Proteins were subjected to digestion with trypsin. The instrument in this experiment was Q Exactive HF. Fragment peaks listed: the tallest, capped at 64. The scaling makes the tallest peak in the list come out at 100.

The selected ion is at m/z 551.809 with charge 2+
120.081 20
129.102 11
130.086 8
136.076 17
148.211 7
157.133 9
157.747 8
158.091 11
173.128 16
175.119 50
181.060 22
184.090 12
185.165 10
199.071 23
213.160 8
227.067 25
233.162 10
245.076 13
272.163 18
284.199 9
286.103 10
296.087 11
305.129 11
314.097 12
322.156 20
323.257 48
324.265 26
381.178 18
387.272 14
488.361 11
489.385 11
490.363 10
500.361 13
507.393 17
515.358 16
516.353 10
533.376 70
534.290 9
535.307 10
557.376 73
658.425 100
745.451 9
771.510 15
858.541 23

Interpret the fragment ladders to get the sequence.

The precursor at m/z 551.809 with charge 2+ has a neutral mass of 1101.603 Da.

y ions, from the C-terminus, starting at water plus a proton (19.018):
y1 175.119: +156.101 = R
y3 387.272: +212.153 = a gap that fits L/I + V (order open)
y4 500.361: +113.089 = L/I
y5 557.376: +57.015 = G
y6 658.425: +101.049 = T
y7 771.510: +113.085 = L/I
y8 858.541: +87.031 = S
The last y ion falls 244.07 short of MH+, which corresponds to a gap that fits D + E, or M(+15.99) + P (order open)

So far the sequence reads [244.07 Da]SLTGL[212.153 Da]R, with masses in place of the unread parts. Each L may be isoleucine.

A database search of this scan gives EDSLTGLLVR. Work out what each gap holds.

244.07: ED, 244.070 by calculation
212.153: LV, 212.152 by calculation
Calculated mass 1101.603 Da; observed 1101.603 Da.

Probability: 0.99
Identified fragments:
y1: 175.12
y3: 387.27
y4: 500.36
y5: 557.38
y6: 658.43
y7: 771.51
y8: 858.54
b2: 245.08
y1-NH3: 158.09
b2-H2O: 227.07
b3-H2O: 314.10
int. LTG: 272.16
int. GLL: 284.20